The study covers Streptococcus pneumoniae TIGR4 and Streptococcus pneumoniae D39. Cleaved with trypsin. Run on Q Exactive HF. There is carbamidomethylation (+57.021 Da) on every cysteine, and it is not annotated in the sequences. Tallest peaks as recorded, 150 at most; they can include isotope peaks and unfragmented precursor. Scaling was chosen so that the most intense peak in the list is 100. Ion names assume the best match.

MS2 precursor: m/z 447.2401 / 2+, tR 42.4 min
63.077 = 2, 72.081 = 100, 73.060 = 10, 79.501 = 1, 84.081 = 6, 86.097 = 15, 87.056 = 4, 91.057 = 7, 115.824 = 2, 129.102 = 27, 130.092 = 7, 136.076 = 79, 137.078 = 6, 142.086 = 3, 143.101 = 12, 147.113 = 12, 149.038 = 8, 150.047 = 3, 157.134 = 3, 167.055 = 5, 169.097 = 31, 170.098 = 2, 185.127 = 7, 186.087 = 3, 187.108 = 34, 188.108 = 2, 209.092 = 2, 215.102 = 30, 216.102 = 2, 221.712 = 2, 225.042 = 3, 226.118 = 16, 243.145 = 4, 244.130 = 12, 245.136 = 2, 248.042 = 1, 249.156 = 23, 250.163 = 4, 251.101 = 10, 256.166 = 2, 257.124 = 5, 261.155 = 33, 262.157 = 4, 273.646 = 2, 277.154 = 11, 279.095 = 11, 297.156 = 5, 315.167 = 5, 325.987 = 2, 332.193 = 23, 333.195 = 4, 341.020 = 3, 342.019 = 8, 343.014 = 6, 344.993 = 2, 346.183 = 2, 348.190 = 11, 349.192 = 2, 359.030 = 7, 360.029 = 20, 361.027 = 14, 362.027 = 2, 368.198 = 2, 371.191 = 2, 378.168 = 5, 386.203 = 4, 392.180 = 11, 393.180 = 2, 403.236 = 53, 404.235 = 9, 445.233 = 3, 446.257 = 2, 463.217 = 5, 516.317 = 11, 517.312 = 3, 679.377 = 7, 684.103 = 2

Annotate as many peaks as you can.
147.113 y1 +K, 261.155 y2 +N, 332.193 y3 +A, 403.236 y4 +A, 516.317 y5 +I, 679.377 y6 +Y, 215.102 b2 +VD, 378.168 b3 +Y, 129.102 y1-H2O, 243.145 y2-H2O, 244.130 y2-NH3, 315.167 y3-NH3, 386.203 y4-NH3, 187.108 a2, 157.134 internal IA-CO, 185.127 internal IA, 186.087 internal AN, 251.101 internal DY-CO, 256.166 internal IAA, 257.124 internal AAN, 277.154 internal YI, 279.095 internal DY, 348.190 internal YIA, 392.180 internal DYI, 463.217 internal DYIA, 72.081 imm V, 84.081 imm K-NH3, 86.097 imm L/I, 87.056 imm N, 136.076 imm Y, 137.078 imm Y isotope, 245.136 y2-NH3 isotope, 262.157 y2 isotope, 333.195 y3 isotope, 349.192 internal YIA isotope, 393.180 internal DYI isotope

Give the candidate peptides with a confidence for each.
  VDYIAANK (prob. 0.99)

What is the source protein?
Small ribosomal subunit protein bS18 (rpsR, Q04JL0, Streptococcus pneumoniae), residues 15 to 22.

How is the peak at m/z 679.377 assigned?
The peak at m/z 679.377 is the ion y6, which here means the last 6 residues (YIAANK), charge 1+.

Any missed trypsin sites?
The peptide contains none.

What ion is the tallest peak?
The peak at m/z 72.081 belongs to imm V, i.e. the immonium ion of valine.